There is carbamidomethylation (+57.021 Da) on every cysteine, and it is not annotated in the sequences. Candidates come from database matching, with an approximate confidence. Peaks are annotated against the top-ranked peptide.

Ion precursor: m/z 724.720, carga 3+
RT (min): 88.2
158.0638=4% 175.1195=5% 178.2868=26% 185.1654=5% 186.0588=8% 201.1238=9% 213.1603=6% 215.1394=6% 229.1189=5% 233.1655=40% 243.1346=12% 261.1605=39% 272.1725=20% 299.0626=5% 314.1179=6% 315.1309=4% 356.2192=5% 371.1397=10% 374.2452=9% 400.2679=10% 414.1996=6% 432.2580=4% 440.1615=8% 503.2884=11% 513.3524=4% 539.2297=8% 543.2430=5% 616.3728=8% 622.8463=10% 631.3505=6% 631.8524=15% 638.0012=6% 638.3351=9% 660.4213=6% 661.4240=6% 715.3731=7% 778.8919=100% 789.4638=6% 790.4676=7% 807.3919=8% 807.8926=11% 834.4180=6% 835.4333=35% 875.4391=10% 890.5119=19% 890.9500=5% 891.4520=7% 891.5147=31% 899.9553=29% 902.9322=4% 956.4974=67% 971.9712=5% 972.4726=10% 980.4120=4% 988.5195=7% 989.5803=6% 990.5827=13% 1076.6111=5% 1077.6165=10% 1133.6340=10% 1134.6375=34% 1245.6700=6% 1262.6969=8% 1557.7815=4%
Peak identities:
internal DL-CO	201.1238
internal LE-CO	215.1394
internal DL	229.1189
a2	233.1655
internal LE	243.1346
b2	261.1605
internal LLE	356.2192
b3	374.2452
y3	432.2580
b4	503.2884
b5	616.3728
y15³⁺	638.0012
y15³⁺ isotope	638.3351
y12²⁺	778.8919
y13²⁺	835.4333
y6	875.4391
y14-H2O²⁺	890.9500
y14-H2O²⁺ isotope	891.4520
y14²⁺	899.9553
y7	988.5195
Ranking:
  FLLELPQDDLIWEQERK | 99%
Mods: none; Formula: C100H154N24O30; Calculated mass: 2171.1263 Da; Explained intensity: 43%; Bond coverage: 7 of 16; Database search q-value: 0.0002; Neutral mass: 2171.138 Da

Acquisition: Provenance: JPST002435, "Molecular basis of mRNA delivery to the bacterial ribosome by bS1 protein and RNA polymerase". Sampled organism(s): Escherichia coli. Experimental condition: fraction: peptide SEC fraction 9. Peptides were produced with trypsin as the protease. Spectra were acquired by HCD fragmentation; the instrument was Orbitrap Fusion Lumos.